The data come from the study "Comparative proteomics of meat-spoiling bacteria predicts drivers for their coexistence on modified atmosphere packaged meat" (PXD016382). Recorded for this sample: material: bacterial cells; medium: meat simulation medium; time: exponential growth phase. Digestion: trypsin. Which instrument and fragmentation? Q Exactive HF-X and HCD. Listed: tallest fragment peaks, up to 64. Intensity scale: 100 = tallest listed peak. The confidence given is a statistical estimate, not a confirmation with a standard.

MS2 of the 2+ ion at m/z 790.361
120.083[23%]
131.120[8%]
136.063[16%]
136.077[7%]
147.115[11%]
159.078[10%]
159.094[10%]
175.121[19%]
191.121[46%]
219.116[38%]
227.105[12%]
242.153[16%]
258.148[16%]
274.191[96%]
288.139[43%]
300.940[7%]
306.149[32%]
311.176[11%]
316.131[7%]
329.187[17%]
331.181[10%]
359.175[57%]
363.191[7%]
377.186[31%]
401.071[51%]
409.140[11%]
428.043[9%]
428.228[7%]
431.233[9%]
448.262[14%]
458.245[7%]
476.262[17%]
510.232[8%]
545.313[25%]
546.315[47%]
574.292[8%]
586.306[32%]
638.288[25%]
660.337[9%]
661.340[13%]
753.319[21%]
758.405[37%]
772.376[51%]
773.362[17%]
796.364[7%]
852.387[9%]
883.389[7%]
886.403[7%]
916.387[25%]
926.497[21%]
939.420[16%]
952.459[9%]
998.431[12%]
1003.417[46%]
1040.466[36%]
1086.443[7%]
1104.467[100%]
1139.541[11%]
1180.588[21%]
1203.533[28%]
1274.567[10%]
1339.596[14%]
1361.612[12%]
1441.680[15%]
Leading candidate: AFSAVTSYDGAM[+15.9949]TDK
Conf.: near certain, 99%
Bond coverage: 11 of 14 | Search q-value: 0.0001 | Precursor neutral mass: 1578.707 Da
Ion assignments:
y10 1104.467
b4-H2O 359.175
a2 191.121
y9 1003.417
b3-H2O 288.139
b2 219.116
y10-CH4SO 1040.466
b3 306.149
b4 377.186
y11 1203.533
y8 916.387
y6 638.288
immonium F 120.083
y7 753.319
b5 476.262
y9-CH4SO 939.420
int SAV 258.148
a5 448.262
y13 1361.612
y11-CH4SO 1139.541
y1 147.115
int SA 159.078
y12 1274.567
y8-CH4SO 852.387
y6-CH4SO 574.292
y4 510.232
y10-H2O 1086.443
y3 363.191
b5-H2O 458.245
immonium Y 136.077